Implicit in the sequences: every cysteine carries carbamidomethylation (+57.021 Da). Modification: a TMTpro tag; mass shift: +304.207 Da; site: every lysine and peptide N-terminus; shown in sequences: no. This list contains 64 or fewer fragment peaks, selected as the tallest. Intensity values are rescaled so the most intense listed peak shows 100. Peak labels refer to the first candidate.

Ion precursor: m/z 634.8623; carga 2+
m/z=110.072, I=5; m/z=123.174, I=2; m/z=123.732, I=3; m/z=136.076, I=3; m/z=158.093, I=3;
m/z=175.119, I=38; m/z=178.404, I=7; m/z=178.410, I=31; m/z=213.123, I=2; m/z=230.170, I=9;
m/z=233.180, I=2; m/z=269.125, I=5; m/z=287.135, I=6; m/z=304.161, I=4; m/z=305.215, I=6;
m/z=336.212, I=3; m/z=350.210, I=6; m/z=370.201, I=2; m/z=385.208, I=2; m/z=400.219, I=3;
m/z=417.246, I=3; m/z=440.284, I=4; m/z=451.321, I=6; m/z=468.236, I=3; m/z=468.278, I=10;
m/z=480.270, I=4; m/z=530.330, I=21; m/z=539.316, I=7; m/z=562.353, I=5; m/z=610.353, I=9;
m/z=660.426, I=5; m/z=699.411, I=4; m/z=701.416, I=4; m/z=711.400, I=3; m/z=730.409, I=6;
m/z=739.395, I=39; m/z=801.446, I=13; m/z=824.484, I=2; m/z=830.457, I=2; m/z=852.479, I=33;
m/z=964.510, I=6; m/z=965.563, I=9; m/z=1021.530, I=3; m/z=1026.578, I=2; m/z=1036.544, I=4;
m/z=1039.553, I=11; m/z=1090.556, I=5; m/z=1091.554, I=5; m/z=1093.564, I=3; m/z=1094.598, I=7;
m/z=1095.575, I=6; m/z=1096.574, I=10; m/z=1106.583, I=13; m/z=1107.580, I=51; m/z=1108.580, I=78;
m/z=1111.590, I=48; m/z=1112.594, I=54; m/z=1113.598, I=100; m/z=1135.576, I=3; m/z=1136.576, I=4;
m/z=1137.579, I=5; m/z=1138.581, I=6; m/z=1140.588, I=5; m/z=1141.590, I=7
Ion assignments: 175.119 = y1 +R; 304.161 = y2 +E; 417.246 = y3 +I; 530.330 = y4 +L; 730.409 = y6 +AE; 801.446 = y7 +A; 468.278 = b1 +Y; 539.316 = b2 +A; 610.353 = b3 +A; 739.395 = b4 +E; 852.479 = b5 +L; 965.563 = b6 +I; 1094.598 = b7 +E; 158.093 = y1-NH3; 287.135 = y2-NH3; 400.219 = y3-NH3; 440.284 = a1; 711.400 = a4; 824.484 = a5; 385.208 = AAEL internal; 136.076 = imm. Y; 305.215 = tag ion
Sequence: YAAELIER [0.99]
PTMs: only the fixed ones | Chemical formula: C51[13C]7H94N12[15N]2O17 | Monoisotopic mass: 1267.7097 Da | Mass error: +0.3 ppm | Matched intensity: 30% | Protein: DDB1- and CUL4-associated factor 1 (DCAF1, Q9Y4B6) | Residues: 808-815 | Protein's organism: Homo sapiens | Neutral mass: 1267.710 Da

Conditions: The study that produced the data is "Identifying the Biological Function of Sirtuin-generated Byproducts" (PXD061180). The sample was sourced from Homo sapiens. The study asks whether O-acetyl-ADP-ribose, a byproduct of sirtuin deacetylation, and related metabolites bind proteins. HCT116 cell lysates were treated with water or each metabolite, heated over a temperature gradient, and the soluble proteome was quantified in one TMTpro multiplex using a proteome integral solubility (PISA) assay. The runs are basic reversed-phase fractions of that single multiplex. Conditions of this sample: strain: HCT116; material: cell lysate; extract: soluble fraction after 48-58 °C heat gradient; multiplexed treatments: water control, O-acetyl-ADP-ribose, ADP-ribose, nicotinamide, NAD, AMP (1 mM each). Digestion of the proteins employed trypsin. The instrument was Orbitrap Fusion Lumos, and the fragmentation method was HCD.